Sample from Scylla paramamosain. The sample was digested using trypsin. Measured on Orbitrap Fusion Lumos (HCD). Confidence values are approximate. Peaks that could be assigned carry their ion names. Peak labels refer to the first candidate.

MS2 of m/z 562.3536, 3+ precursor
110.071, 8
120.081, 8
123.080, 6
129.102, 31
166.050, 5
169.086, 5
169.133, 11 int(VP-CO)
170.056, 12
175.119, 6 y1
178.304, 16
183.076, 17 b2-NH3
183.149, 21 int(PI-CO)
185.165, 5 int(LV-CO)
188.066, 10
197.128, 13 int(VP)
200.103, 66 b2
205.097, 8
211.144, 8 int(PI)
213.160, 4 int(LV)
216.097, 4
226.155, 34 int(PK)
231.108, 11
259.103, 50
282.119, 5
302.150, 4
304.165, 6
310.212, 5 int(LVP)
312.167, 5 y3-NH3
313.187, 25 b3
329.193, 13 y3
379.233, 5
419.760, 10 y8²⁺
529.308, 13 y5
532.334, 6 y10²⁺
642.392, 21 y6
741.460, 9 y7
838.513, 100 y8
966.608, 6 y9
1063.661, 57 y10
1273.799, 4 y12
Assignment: AQLVPIPKPVLSIPGR, 99%
Mods: none; Formula: C79H137N21O19; Calculated mass: 1684.0400 Da; Backbone bonds with an ion: 11 of 15; Protein: Alpha-mannosidase (O3P69_014505, A0AAW0TCB6); Location: 523-538; Species: Scylla paramamosain; Neutral mass: 1684.039 Da; Order taken from the database: A1-Q2, P5-I6, S12-I13, P14-G15